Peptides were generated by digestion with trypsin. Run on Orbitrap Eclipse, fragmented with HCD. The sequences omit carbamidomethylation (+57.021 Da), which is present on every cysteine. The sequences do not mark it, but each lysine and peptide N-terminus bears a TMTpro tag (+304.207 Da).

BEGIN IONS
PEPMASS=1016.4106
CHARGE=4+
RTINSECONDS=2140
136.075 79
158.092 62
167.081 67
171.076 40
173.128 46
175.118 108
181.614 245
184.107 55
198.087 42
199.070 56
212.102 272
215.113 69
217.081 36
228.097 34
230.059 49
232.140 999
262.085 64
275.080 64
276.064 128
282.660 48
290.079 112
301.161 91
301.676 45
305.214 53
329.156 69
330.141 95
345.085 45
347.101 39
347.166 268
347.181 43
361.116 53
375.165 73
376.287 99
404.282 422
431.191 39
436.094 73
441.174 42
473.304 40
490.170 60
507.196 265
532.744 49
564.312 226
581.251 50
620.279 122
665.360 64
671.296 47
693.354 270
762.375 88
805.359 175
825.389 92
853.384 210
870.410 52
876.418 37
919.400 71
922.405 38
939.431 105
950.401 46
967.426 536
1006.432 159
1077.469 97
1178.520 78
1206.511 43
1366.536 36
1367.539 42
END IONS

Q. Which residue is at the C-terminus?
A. R (arginine).

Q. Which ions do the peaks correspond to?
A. 175.118: y1 +R, 232.140: y2 +G, 347.166: y3 +N[Deamidated], 507.196: y4 +C, 620.279: y5 +I, 805.359: y7 +GQ, 919.400: y8 +N, 1006.432: y9 +S, 1077.469: y10 +A, 1206.511: y11 +E, 1366.536: y12 +C, 404.282: b1 +V, 564.312: b2 +C, 693.354: b3 +E, 853.384: b4 +C, 967.426: b5 +N, 1178.520: b7 +PN, 158.092: y1-NH3, 215.113: y2-NH3, 329.156: y3-H2O, 330.141: y3-NH3, 490.170: y4-NH3, 950.401: b5-NH3, 376.287: a1, 665.360: a3, 825.389: a4, 939.431: a5, 184.107: NP-CO internal, 199.070: DT-H2O internal, 212.102: NP internal, 217.081: DT internal, 262.085: TC internal, 275.080: CN internal, 276.064: CD internal, 290.079: CE internal, 347.101: ACD internal, 361.116: CEA internal, 375.165: PNY internal, 436.094: CDC internal, 136.075: imm. Y, 305.214: intact tag, 1367.539: y12 M+1

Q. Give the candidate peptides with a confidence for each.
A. VCECNPNYTGSACDCSLDTSTCEASNGQICN[Deamidated]GR
Certainty: 99%

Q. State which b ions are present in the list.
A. b1, b2, b3, b4, b5 and b7.

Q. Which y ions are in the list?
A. y1, y2, y3, y4, y5, y7, y8, y9, y10, y11 and y12.

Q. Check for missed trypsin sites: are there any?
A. Missed sites: 0.

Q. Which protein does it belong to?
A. Integrin beta-1 (ITGB1, P05556), residues 578 to 610.